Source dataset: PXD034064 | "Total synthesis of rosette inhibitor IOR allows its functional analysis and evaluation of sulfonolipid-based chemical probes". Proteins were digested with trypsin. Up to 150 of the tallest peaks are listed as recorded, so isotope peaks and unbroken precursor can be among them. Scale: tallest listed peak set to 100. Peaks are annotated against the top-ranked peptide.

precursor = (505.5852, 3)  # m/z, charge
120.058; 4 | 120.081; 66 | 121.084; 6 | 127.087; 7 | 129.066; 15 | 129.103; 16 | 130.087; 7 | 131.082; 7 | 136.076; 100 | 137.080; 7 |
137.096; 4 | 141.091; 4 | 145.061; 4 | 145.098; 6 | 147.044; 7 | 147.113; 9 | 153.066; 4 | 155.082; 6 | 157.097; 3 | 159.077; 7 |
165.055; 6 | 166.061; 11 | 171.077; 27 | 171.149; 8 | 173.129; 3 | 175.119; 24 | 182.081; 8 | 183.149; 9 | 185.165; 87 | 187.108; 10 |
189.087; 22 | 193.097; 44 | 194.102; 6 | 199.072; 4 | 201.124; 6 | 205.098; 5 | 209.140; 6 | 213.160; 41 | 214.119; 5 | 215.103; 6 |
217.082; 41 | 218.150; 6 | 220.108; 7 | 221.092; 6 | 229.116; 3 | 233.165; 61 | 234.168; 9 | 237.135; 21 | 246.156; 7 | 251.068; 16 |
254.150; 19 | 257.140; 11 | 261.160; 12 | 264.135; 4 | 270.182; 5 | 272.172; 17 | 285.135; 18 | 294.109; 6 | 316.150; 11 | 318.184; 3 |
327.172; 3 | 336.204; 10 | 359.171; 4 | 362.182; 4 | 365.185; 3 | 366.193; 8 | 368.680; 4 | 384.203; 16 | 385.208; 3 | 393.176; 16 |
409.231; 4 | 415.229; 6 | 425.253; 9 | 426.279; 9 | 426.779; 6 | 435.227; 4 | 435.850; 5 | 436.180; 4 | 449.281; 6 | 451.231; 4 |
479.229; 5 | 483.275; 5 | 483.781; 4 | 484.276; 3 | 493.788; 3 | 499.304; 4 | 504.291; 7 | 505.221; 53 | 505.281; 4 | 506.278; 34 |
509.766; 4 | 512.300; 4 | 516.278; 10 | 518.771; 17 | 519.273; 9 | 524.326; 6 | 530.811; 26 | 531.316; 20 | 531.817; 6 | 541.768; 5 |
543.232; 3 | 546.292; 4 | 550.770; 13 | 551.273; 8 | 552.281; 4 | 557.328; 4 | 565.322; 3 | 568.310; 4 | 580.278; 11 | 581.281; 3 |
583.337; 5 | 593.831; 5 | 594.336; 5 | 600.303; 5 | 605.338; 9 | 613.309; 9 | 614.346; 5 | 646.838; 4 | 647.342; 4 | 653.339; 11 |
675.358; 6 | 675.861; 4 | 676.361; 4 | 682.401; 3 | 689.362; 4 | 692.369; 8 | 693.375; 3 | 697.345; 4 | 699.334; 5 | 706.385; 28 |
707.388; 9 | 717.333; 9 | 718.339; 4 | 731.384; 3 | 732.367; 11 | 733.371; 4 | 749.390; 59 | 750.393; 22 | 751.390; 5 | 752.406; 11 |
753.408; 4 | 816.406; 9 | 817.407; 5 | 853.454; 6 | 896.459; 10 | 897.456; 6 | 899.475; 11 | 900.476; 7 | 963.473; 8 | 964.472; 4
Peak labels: 147.113 y1 | 218.150 y2 | 365.185 y3 | 479.229 y4 | 580.278 y5 | 717.333 y6 | 359.171 y6²⁺ | 816.406 y7 | 963.473 y8 | 550.770 y9²⁺ | 600.303 y10²⁺ | 217.082 b2 | 316.150 b3 | 129.103 y1-H2O | 130.087 y1-NH3 | 201.124 y2-NH3 | 415.229 y4-CH4SO | 516.278 y5-CH4SO | 653.339 y6-CH4SO | 327.172 y6-CH4SO²⁺ | 752.406 y7-CH4SO | 899.475 y8-CH4SO | 518.771 y9-CH4SO²⁺ | 541.768 y9-H2O²⁺ | 199.072 b2-H2O | 189.087 a2 | 120.081 immonium F | 121.084 immonium F iso1 | 519.273 y9-CH4SO²⁺ iso1 | 551.273 y9²⁺ iso1 | 581.281 y5 iso1 | 718.339 y6 iso1 | 753.408 y7-CH4SO iso1 | 817.407 y7 iso1 | 900.476 y8-CH4SO iso1 | 964.472 y8 iso1
Leading candidate: TDVVHFVHTNM(+15.99)AK
Match confidence: confident, 99%
Lower-ranked matches: none
Modified residues: oxidation on M11; Formula: C66H103N19O20S; Matched intensity: 23%; Bonds covered: 11 of 12; From protein: Ras2 (PTSG_04610, F2U7X6); Protein positions: 34-46; Organism: Salpingoeca rosetta; Neutral mass: 1513.734 Da; Order taken from the database: T1-D2